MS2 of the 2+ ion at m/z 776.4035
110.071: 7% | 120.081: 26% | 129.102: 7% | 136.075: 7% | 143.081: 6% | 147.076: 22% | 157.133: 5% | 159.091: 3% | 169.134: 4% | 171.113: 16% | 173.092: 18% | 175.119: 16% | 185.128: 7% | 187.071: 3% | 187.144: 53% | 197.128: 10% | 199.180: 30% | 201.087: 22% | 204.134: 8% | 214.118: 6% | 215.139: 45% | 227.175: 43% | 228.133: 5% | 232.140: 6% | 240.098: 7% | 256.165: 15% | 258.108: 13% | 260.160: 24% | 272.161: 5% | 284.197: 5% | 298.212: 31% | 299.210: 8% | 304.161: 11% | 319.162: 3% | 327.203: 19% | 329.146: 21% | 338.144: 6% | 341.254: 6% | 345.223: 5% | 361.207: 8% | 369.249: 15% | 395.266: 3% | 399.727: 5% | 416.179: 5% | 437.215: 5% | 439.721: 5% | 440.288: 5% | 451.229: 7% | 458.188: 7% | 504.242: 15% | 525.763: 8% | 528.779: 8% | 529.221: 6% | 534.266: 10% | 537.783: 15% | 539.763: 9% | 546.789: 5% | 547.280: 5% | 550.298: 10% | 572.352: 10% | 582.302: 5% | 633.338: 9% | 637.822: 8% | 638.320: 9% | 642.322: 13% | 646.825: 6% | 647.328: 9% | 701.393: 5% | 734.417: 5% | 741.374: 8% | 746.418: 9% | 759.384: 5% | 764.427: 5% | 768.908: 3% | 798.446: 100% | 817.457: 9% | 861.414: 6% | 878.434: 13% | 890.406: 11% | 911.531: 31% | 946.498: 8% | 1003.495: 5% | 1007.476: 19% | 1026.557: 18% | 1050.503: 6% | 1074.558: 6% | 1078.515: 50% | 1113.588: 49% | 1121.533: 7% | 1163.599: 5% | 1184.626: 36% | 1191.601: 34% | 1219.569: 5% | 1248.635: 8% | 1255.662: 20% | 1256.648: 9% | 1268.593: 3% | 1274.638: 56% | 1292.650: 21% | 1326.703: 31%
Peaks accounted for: immonium H 110.071 | y2 147.076 | a2 173.092 | b2 201.087 | y3 260.160 | TIG internal 272.161 | ALV internal 284.197 | b3 329.146 | HEA internal 338.144 | y4 361.207 | VHEA internal 437.215 | b8++ 439.721 | HEAI internal 451.229 | b4 458.188 | b9++ 504.242 | b5 529.221 | b10++ 539.763 | b12-H2O++ 637.822 | b12-NH3++ 638.320 | b12++ 646.825 | b12++ 13C 647.328 | b7 741.374 | b8-NH3 861.414 | b8 878.434 | b9 1007.476 | b10 1078.515 | a11 1163.599 | b11 1191.601 | b12-H2O 1274.638 | b12 1292.650
Top candidate: AEQEALVHEAITIGA [99%]
Modified residues: none | Chemical formula: C67H110N18O24 | Calculated mass: 1550.7940 Da | Mass error: -1.0 ppm | Intensity explained: 32% | Backbone bonds with an ion: 11 of 14 | Source protein: 2-oxoglutarate dehydrogenase E1 component (Pden_0555, A1AZH3) | Taxon: Paracoccus denitrificans

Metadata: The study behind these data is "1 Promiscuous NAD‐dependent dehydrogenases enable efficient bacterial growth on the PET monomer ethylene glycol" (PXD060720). The sample comes from Paracoccus denitrificans SD1. The sample: material: cells. Peptides were produced with trypsin as the protease. Fragmentation was carried out by HCD, with Orbitrap Exploris 480 as the instrument.